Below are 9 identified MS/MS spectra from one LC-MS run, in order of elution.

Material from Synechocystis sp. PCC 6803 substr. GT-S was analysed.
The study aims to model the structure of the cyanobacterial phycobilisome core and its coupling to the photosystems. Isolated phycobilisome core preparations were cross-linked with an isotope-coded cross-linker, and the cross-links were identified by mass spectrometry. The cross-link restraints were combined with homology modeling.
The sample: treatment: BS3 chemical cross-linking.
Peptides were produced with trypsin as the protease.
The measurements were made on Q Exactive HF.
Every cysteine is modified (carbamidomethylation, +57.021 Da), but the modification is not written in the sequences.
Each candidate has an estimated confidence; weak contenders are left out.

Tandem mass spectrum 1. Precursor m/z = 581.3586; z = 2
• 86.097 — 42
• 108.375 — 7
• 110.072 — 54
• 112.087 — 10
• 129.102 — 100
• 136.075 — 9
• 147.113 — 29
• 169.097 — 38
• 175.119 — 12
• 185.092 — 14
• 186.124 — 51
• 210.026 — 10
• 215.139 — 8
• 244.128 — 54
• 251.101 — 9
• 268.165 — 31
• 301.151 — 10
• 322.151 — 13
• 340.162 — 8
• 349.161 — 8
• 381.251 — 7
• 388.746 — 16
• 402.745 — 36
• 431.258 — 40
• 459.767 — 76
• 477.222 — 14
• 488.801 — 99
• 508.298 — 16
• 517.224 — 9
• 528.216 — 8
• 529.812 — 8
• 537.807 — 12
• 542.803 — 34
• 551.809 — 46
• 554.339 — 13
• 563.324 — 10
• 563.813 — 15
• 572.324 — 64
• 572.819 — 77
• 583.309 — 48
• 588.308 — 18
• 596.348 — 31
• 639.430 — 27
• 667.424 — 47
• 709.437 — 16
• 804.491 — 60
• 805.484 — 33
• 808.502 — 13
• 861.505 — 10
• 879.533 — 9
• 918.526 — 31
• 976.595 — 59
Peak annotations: 86.10 = imm. L/I | 110.07 = imm. H | 129.10 = y1-18 | 147.11 = y1 | 169.10 = b2-17 | 186.12 = b2 | 268.17 = internal PAV | 381.25 = internal PAVL | 431.26 = b9-17(2+) | 488.80 = y9(2+) | 508.30 = b10(2+) | 596.35 = y5 | 709.44 = y6 | 808.50 = y7 | 861.51 = b9-17 | 879.53 = y8 | 976.60 = y9
Call: GKPAVLAQLHK
Confidence: near certain, 99%
Share of listed intensity explained: 43%
Protein: Bacterial ferritin (bfrA, P24602)
Residues: 3-13

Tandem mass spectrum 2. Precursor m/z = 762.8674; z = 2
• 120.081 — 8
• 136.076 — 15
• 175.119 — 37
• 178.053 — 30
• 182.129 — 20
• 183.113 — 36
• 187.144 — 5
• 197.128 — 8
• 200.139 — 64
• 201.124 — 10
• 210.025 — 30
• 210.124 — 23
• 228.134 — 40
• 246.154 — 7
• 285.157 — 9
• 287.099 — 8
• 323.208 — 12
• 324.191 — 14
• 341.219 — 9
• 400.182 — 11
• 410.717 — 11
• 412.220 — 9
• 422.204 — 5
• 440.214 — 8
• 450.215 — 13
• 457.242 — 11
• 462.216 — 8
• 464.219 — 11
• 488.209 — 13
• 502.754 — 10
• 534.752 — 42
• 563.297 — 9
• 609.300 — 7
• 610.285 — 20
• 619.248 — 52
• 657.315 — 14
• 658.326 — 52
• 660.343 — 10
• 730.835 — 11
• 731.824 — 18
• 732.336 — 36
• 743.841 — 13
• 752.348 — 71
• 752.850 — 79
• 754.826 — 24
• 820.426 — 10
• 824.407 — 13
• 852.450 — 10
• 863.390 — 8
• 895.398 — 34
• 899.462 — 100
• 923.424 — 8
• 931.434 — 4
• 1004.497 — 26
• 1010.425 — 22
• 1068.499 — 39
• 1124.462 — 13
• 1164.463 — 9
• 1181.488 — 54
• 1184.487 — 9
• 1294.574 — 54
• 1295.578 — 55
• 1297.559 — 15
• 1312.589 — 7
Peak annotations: 120.08 = imm. F | 175.12 = y1 | 187.14 = a2 | 197.13 = b2-18 | 246.15 = y2 | 440.21 = b5-17 | 450.22 = y4 | 457.24 = b5 | 502.75 = y9-64(2+) | 534.75 = y9(2+) | 563.30 = y5 | 824.41 = y7 | 1004.50 = y9-64 | 1068.50 = y9
Call: LTAGNPM(+15.99)NFLGM(+15.99)AR
Confidence: very likely, 90%
Share of listed intensity explained: 16%
Protein: Phycobilisome rod-core linker polypeptide CpcG (cpcG, P73093)
Residues: 210-223

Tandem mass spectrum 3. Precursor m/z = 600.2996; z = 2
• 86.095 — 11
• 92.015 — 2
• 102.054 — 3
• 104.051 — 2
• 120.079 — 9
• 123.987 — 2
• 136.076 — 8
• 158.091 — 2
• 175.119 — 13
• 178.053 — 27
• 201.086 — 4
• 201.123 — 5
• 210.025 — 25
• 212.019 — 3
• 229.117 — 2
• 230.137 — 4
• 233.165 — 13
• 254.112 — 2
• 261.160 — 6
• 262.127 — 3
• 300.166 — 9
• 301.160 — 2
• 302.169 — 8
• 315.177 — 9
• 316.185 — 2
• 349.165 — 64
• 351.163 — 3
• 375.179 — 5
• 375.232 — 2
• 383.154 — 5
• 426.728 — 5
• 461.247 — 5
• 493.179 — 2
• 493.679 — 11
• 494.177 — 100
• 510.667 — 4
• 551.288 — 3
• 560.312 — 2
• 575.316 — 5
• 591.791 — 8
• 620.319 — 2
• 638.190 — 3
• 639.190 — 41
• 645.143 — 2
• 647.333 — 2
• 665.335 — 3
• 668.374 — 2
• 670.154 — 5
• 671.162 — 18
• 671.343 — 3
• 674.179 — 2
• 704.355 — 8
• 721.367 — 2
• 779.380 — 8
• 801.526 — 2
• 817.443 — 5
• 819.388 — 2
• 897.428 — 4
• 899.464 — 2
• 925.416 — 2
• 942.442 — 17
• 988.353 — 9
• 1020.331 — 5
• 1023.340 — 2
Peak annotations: 86.10 = imm. L/I | 102.05 = imm. E | 158.09 = y1-17 | 175.12 = y1 | 254.11 = b3 | 375.23 = y3 | 383.15 = b4 | 575.32 = y5 | 591.79 = precursor-17(2+) | 704.36 = y6 | 817.44 = y7
Call: (-17.03)-QAAELEAESIR
Confidence: very likely, 90%
Share of listed intensity explained: 11%
Protein: Flotillin family inner membrane protein sll1021 (sll1021, P72929)
Residues: 510-520

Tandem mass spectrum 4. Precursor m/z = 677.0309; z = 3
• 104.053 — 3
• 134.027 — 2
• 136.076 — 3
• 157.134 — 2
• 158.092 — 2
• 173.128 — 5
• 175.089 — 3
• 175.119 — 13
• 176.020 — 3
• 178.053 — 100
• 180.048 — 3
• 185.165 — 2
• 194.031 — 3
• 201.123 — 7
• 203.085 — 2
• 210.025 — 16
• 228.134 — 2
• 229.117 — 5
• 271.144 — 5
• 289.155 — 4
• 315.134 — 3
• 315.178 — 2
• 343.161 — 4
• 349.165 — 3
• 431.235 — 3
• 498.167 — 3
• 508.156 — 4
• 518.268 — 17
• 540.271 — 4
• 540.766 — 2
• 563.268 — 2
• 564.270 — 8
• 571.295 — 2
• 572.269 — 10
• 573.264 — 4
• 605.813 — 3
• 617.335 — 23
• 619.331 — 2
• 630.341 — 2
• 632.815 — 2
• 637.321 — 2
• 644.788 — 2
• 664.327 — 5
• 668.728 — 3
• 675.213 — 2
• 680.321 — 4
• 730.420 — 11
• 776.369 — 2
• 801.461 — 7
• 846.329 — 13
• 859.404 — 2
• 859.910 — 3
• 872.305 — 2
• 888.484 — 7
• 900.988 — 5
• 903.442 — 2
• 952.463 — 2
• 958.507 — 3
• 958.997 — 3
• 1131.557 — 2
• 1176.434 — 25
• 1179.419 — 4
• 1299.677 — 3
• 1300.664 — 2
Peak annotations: 158.09 = y1-17 | 175.12 = y1 | 201.12 = a2 | 229.12 = b2 | 431.24 = y4 | 518.27 = y5 | 571.30 = b11(2+) | 605.81 = b12-18(2+) | 617.34 = y6 | 730.42 = y7 | 801.46 = y8 | 888.48 = y9 | 900.99 = y18(2+) | 958.51 = y19(2+) | 1299.68 = b13
Call: IDSVNRITGNASAIVSNAAR
Confidence: very likely, 90%
Share of listed intensity explained: 28%
Protein: C-phycocyanin beta subunit (cpcB, Q54714)
Residues: 38-57

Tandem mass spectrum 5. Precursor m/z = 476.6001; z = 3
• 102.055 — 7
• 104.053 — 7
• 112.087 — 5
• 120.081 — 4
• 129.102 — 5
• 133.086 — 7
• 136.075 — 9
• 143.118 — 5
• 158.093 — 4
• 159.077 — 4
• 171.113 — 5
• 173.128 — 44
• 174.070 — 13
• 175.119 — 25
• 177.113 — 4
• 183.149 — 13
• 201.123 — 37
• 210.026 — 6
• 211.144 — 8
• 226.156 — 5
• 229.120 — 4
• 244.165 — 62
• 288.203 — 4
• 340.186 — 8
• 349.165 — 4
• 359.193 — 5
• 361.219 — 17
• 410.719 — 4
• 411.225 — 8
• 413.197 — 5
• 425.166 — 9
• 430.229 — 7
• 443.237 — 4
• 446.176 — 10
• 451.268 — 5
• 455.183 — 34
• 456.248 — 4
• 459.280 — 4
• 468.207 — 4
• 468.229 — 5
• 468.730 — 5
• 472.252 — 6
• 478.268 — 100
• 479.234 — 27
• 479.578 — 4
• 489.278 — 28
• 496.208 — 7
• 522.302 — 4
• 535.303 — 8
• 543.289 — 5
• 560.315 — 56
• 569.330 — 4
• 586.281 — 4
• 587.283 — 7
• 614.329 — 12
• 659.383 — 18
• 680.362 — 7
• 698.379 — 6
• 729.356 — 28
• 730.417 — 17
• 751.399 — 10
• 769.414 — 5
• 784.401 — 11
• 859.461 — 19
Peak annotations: 102.06 = imm. E | 112.09 = imm. R-17 | 143.12 = internal LG-28 | 158.09 = y1-17 | 159.08 = internal GT | 171.11 = internal LG | 173.13 = a2 | 175.12 = y1 | 183.15 = internal PI-28 | 201.12 = b2 | 211.14 = internal PI | 340.19 = internal PIE | 359.19 = b4 | 361.22 = y3 | 411.23 = internal PIEA | 456.25 = b5 | 472.25 = y4-17 | 478.27 = y9-17(2+) | 489.28 = y4 | 535.30 = y10(2+) | 543.29 = y5-17 | 560.32 = y5 | 569.33 = b6 | 659.38 = y6 | 680.36 = b7-18 | 698.38 = b7 | 730.42 = y7 | 751.40 = b8-18 | 769.41 = b8 | 859.46 = y8
Call: SLGTPIEAVAQSVR
Confidence: near certain, 99%
Share of listed intensity explained: 60%
Protein: Allophycocyanin alpha chain (apcA, Q01951)
Residues: 118-131

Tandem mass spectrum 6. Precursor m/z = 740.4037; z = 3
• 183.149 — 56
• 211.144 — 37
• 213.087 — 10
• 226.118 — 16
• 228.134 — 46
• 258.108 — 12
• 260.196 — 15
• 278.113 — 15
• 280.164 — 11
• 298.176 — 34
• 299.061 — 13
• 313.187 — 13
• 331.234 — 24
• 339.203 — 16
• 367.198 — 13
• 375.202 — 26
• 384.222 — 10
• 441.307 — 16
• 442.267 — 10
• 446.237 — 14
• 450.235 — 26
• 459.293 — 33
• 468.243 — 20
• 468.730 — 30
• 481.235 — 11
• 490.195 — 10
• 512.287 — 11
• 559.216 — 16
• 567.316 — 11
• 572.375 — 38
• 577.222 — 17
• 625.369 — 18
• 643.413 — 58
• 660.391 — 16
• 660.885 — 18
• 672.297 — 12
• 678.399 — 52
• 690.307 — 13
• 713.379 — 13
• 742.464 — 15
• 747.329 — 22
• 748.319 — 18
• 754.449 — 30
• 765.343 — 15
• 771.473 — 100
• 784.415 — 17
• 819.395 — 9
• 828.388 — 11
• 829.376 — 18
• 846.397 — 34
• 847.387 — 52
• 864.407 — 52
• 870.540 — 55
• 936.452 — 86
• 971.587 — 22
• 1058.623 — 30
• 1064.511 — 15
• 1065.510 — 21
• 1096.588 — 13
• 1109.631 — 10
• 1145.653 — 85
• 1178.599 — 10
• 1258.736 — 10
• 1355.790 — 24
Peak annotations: 183.15 = internal PI-28 | 211.14 = internal PI | 213.09 = b2-18 | 228.13 = internal VQ | 260.20 = y2 | 278.11 = internal YN | 280.16 = internal PIS-18 | 298.18 = internal PIS | 313.19 = internal QAI | 331.23 = y3 | 384.22 = internal AIQA | 442.27 = y4-17 | 459.29 = y4 | 490.20 = b4-18 | 572.38 = y5 | 577.22 = b5-18 | 643.41 = y6 | 678.40 = y13(2+) | 690.31 = b6-18 | 747.33 = b7-18 | 748.32 = b7-17 | 754.45 = y7-17 | 765.34 = b7 | 771.47 = y7 | 846.40 = b8-18 | 847.39 = b8-17 | 864.41 = b8 | 870.54 = y8 | 971.59 = y9 | 1058.62 = y10 | 1145.65 = y11 | 1258.74 = y12 | 1355.79 = y13
Call: ETYNSLGVPISSTVQAIQAIK
Confidence: near certain, 99%
Share of listed intensity explained: 66%
Protein: Allophycocyanin beta chain (apcB, Q01952)
Residues: 114-134

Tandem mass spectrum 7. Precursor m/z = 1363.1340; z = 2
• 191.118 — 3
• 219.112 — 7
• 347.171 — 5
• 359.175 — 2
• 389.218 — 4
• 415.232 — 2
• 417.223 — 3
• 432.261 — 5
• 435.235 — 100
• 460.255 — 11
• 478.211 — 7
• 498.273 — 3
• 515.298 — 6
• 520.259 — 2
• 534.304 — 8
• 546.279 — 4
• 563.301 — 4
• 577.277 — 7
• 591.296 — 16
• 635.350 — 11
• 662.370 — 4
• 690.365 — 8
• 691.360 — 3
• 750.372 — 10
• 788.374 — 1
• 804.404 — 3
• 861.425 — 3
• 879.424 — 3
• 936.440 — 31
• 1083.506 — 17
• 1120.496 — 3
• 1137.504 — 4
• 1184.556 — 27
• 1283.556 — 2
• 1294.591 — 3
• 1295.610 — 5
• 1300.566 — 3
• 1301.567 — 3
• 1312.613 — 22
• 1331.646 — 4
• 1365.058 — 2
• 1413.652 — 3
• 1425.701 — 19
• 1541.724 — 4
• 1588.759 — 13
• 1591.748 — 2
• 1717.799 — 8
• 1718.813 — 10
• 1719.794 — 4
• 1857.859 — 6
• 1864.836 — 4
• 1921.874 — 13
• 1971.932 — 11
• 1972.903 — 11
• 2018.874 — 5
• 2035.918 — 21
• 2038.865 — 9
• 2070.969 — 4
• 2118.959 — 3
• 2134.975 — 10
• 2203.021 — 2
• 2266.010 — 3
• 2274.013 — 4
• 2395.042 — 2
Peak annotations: 191.12 = a2 | 219.11 = b2 | 359.18 = internal GAMV | 389.22 = b4 | 417.22 = y3-18 | 432.26 = a5 | 435.24 = y3 | 460.26 = b5 | 534.30 = y4 | 563.30 = a6 | 591.30 = b6 | 635.35 = y5 | 662.37 = a7 | 690.37 = b7 | 750.37 = y6 | 804.40 = b8 | 861.43 = b9 | 879.42 = y7 | 936.44 = y8 | 1083.51 = y9 | 1137.50 = b11 | 1184.56 = y10 | 1294.59 = y11-18 | 1300.57 = b12 | 1301.57 = b12 iso1 | 1312.61 = y11 | 1413.65 = b13 | 1425.70 = y12 | 1541.72 = b14 | 1588.76 = y13 | 1717.80 = y14 | 1718.81 = y14 iso1 | 1857.86 = y16-64 | 1864.84 = y15 | 1921.87 = y16 | 2018.87 = y17-17 | 2035.92 = y17 | 2070.97 = y18-64 | 2134.98 = y18 | 2266.01 = y19 | 2274.01 = b21-17
Call: AFIGAMVNGM(+15.99)EYLQTFGEDTVPYR
Confidence: near certain, 99%
Share of listed intensity explained: 82%
Protein: Phycobiliprotein ApcE (apcE, Q55544)
Residues: 833-856

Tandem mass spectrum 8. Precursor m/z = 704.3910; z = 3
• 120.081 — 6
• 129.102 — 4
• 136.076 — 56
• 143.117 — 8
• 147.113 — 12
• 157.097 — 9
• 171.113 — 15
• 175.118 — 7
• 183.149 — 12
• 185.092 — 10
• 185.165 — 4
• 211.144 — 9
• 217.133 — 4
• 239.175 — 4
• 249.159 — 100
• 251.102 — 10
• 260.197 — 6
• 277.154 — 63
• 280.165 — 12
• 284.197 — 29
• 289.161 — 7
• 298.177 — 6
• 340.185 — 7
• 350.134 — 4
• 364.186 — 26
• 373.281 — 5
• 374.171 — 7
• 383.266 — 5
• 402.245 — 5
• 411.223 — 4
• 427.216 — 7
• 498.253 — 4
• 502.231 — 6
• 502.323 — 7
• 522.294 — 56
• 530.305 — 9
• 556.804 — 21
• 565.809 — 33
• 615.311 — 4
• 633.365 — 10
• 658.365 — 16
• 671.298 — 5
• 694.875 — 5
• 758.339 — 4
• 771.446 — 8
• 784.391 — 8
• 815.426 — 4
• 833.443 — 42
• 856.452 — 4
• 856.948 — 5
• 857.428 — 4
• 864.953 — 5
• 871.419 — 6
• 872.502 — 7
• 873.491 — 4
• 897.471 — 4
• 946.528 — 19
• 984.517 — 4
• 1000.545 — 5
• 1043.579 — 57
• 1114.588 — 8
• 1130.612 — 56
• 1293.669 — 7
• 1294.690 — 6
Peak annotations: 120.08 = imm. F | 143.12 = a2 | 171.11 = b2 | 175.12 = y1 | 284.20 = b3 | 289.16 = y2 | 383.27 = b4 | 402.25 = y3 | 530.31 = y4 | 658.37 = y5 | 771.45 = y6 | 864.95 = y14(2+) | 872.50 = y7 | 1000.55 = y8 | 1114.59 = y9
Call: AVIVPFEQLNQTLQQINR
Confidence: near certain, 99%
Share of listed intensity explained: 15%
Protein: Phycobilisome 32.1 kDa linker polypeptide, phycocyanin-associated, rod 1 (cpcC1, P73203)
Residues: 260-277
Probably mixed in: LYSPLEAMELLK/2 at m/z 703.88, with 147.11 = y1 | 260.20 = y2 | 277.15 = b2 | 364.19 = b3 | 373.28 = y3 | 502.32 = y4 | 633.37 = y5 | 833.44 = y7 | 946.53 = y8 | 1043.58 = y9 | 1130.61 = y10 | 1293.67 = y11

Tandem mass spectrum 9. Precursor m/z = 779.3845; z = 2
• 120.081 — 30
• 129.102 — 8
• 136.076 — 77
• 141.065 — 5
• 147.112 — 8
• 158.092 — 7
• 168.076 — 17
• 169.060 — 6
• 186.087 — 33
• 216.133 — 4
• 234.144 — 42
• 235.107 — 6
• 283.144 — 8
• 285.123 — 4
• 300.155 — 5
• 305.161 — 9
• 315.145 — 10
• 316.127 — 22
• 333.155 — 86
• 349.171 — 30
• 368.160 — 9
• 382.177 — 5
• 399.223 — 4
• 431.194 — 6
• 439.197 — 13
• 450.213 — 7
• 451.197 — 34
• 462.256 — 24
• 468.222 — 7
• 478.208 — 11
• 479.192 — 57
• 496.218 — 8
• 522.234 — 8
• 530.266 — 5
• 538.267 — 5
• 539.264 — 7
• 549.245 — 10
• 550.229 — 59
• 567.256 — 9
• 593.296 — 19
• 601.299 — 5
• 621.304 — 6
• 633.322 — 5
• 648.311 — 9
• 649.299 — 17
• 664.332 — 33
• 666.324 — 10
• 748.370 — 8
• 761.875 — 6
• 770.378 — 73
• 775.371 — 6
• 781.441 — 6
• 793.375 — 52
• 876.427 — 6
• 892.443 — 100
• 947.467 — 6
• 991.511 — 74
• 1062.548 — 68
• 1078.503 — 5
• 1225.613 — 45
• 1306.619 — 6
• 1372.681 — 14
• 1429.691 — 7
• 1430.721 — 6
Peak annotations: 120.08 = imm. F | 129.10 = y1-18 | 136.08 = imm. Y | 147.11 = y1 | 158.09 = a2 | 168.08 = b2-18 | 169.06 = b2-17 | 186.09 = b2 | 216.13 = y2-18 | 234.14 = y2 | 235.11 = internal YA | 300.16 = internal VEA | 305.16 = a3 | 315.15 = b3-18 | 316.13 = b3-17 | 333.16 = b3 | 349.17 = y3 | 368.16 = internal GFY | 382.18 = internal FYA | 399.22 = internal AVVE | 431.19 = internal VEAM | 439.20 = internal GFYA | 462.26 = y4 | 468.22 = a4 | 478.21 = b4-18 | 479.19 = b4-17 | 496.22 = b4 | 539.26 = a5 | 549.25 = b5-18 | 550.23 = b5-17 | 567.26 = b5 | 593.30 = y5 | 648.31 = b6-18 | 649.30 = b6-17 | 664.33 = y6 | 666.32 = b6 | 748.37 = b7-17 | 770.38 = precursor-18(2+) | 775.37 = y7-18 | 793.38 = y7 | 876.43 = b8-18 | 892.44 = y8 | 947.47 = b9-18 | 991.51 = y9 | 1062.55 = y10 | 1078.50 = b10-18 | 1225.61 = y11 | 1306.62 = b12-18 | 1372.68 = y12 | 1429.69 = y13
Call: QGFYAVVEAMIDSK
Confidence: near certain, 99%
Share of listed intensity explained: 92%
Protein: Phycobiliprotein ApcE (apcE, Q55544)
Residues: 630-643